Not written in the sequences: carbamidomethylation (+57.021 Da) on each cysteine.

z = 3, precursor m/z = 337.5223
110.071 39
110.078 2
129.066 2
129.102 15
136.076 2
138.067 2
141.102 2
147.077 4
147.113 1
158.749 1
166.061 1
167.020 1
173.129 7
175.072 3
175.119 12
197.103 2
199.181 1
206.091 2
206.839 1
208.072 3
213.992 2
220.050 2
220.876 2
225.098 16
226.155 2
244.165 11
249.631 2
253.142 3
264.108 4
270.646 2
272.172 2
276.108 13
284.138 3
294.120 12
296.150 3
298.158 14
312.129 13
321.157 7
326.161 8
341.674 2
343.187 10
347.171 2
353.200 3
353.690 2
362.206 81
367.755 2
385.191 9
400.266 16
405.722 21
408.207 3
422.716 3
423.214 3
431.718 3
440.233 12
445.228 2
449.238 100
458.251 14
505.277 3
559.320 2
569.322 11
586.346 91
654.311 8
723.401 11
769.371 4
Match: LSSHWRPK
Reliability: high
Other possibilities: none
Molecular formula: C46H71N15O11; Monoisotopic mass: 1009.5457 Da; Precursor error: -0.7 ppm; Organism: Homo sapiens
Peak identities: y7^2 = 449.24, y4 = 586.35, y5^2 = 362.21, Imm-H = 110.07, y6^2 = 405.72, internal-SH = 225.10, y3 = 400.27, y1-H2O = 129.10, internal-SSH = 312.13, internal-SSH-H2O = 294.12, y7-H2O^2 = 440.23, y5 = 723.40, y4-NH3 = 569.32, y2 = 244.17, internal-WR = 343.19, a2 = 173.13, internal-SS-CO = 147.08, internal-SS = 175.07, internal-SH-CO = 197.10, y5-NH3^2 = 353.69, y2-H2O = 226.16, y1 = 147.11

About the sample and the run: Sample source (organism): Homo sapiens. The fragmentation method was HCD.